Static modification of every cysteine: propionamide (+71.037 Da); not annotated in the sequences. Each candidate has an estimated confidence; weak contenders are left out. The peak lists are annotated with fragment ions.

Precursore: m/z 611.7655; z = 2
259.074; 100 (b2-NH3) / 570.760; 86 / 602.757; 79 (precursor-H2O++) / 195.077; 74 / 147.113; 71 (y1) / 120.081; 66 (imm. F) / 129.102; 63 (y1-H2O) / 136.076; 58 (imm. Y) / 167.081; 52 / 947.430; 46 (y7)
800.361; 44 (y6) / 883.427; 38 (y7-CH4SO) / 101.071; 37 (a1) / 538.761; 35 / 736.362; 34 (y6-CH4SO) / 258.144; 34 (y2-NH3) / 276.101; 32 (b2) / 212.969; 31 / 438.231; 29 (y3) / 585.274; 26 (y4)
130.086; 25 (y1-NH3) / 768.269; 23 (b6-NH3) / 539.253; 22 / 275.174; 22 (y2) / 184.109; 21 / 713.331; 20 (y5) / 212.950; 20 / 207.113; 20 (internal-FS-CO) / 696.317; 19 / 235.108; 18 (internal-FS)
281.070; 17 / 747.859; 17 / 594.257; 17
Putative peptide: QM[Oxidation]FSQM[Oxidation]YQK
Confidence in the match: high, 99%
PTMs: oxidation on M2 and oxidation on M6; Elemental formula: C52H79N13O17S2; Calculated monoisotopic mass: 1221.5158 Da; Precursor mass error: +0.5 ppm; From protein: Annexin A7 (ANXA7, P20072); Residues: 431-439

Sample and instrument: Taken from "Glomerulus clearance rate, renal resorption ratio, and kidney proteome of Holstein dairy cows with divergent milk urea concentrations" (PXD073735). Sample from Bos taurus. Proteolysis was carried out with trypsin. Instrument used: Q Exactive HF.